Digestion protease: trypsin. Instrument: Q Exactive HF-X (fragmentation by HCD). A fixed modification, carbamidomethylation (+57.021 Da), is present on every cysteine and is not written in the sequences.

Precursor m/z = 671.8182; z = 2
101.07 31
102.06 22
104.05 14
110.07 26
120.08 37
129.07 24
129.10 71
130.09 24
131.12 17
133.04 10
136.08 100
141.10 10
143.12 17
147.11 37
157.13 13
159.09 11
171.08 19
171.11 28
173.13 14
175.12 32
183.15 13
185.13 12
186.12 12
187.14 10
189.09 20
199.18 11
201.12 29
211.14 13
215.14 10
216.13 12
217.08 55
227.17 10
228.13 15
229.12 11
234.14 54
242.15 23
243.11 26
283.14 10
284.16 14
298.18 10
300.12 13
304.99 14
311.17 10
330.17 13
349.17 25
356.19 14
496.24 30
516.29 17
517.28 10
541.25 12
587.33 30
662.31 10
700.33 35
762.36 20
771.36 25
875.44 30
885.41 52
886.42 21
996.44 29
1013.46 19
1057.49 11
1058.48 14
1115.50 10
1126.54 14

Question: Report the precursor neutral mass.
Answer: 1341.622 Da, found by subtracting 1.00728 from the m/z and multiplying the difference by 2.

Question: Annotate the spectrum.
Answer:
| m/z | ion |
|---|---|
| 129.10 | y1-H2O |
| 217.08 | b2 |
| 234.14 | y2 |
| 885.41 | y8 |
| 120.08 | immonium F |
| 147.11 | y1 |
| 700.33 | b7 |
| 101.07 | immonium Q |
| 496.24 | y4 |
| 996.44 | y9-NH3 |
| 243.11 | internal NAG |
| 771.36 | y7 |
| 349.17 | y3 |
| 130.09 | y1-NH3 |
| 189.09 | a2 |
| 1013.46 | y9 |
| 356.19 | internal LQN |
| 1126.54 | y10 |
| 330.17 | b3 |
| 216.13 | y2-H2O |

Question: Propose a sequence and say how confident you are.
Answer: TDLQNAGFFDSK [high, 99%]

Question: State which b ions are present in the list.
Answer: b2, b3 and b7.

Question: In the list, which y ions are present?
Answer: y1, y2, y3, y4, y7, y8, y9 and y10.